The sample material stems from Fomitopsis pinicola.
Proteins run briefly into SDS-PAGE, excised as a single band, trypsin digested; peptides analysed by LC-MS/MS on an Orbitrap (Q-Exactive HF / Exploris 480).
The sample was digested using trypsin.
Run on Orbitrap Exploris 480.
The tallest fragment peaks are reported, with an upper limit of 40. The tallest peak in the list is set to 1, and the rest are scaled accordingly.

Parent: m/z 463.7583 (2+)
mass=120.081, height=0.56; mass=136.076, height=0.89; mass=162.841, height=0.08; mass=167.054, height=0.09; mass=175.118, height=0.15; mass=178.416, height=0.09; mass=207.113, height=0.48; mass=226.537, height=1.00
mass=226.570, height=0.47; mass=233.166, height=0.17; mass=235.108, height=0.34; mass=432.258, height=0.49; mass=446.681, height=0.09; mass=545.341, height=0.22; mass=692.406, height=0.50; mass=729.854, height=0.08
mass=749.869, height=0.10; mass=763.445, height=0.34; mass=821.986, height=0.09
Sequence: YAFLGSLR (prob. 0.99)
Chemical formula: C44H67N11O11; Theoretical neutral mass: 925.5022 Da; Explained intensity: 64%; Backbone bonds with an ion: 5 of 7; Source protein: NADH dehydrogenase subunit 1 (DAEQUDRAFT_681119, A0A165KDZ2); Position in protein: 81-88; Precursor neutral mass: 925.502 Da
Annotated peaks: immonium F (120.081) | immonium Y (136.076) | y1 (175.118) | a2 (207.113) | b2 (235.108) | y4 (432.258) | y5 (545.341) | y6 (692.406) | y7 (763.445)